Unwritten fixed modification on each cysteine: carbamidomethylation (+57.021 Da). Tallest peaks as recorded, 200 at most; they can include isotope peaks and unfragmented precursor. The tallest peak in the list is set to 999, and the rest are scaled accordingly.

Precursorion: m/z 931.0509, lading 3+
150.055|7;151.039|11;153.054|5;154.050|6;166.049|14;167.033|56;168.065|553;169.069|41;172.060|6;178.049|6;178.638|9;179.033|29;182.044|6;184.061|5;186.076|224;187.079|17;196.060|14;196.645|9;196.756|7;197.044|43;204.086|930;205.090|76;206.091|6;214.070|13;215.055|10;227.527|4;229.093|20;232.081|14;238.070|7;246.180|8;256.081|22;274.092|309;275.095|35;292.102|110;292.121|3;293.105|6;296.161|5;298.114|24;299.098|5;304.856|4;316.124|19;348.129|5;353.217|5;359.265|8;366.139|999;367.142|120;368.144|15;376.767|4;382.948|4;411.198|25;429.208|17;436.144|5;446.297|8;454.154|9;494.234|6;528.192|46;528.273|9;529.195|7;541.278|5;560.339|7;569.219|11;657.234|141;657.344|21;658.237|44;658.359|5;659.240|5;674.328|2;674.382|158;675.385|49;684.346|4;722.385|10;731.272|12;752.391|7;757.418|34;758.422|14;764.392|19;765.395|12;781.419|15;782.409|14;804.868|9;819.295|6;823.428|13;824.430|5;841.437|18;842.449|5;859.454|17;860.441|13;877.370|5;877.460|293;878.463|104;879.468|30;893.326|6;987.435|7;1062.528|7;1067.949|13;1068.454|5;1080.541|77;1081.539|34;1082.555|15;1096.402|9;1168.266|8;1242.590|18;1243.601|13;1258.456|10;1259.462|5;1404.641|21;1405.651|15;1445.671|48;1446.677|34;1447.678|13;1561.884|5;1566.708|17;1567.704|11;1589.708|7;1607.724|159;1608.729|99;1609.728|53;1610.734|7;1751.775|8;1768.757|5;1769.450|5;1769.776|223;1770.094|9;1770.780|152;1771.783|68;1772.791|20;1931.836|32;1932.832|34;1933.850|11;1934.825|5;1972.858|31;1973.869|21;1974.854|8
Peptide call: GGN(+2116.76)LSVK [very likely]
Molecular formula: C109H183N15O68
Theoretical neutral mass: 2790.1323 Da
Share of listed intensity explained: 71%
Backbone bonds with an ion: 2 of 6
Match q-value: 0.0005
Observed mass: 2790.131 Da
Matched peaks: 168.07 oxonium HexNAc-2H2O, 169.07 oxonium HexNAc-2H2O isotope, 186.08 oxonium HexNAc-H2O, 187.08 oxonium HexNAc-H2O isotope, 204.09 oxonium HexNAc, 205.09 oxonium HexNAc isotope, 206.09 oxonium HexNAc 2nd isotope, 229.09 b3+, 274.09 oxonium NeuAc-H2O, 275.10 oxonium NeuAc-H2O isotope, 292.10 oxonium NeuAc, 293.11 oxonium NeuAc isotope, 366.14 oxonium HexHexNAc, 367.14 oxonium HexHexNAc isotope, 368.14 oxonium HexHexNAc 2nd isotope, 411.20 b5-H2O+, 429.21 b5+, 528.19 oxonium Hex2HexNAc, 529.20 oxonium Hex2HexNAc isotope, 657.23 oxonium HexHexNAcNeuAc, 658.24 oxonium HexHexNAcNeuAc isotope, 659.24 oxonium HexHexNAcNeuAc 2nd isotope, 674.38 Y0+, 675.39 Y0+ isotope, 877.46 Y1+, 878.46 Y1+ isotope, 879.47 Y1+ 2nd isotope, 1080.54 Y2+, 1081.54 Y2+ isotope, 1242.59 Y3+, 1243.60 Y3+ isotope, 1404.64 Y4+, 1405.65 Y4+ isotope, 1566.71 Y5+, 1567.70 Y5+ isotope

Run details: The protein sample was treated with trypsin for digestion. Fragmentation method: HCD.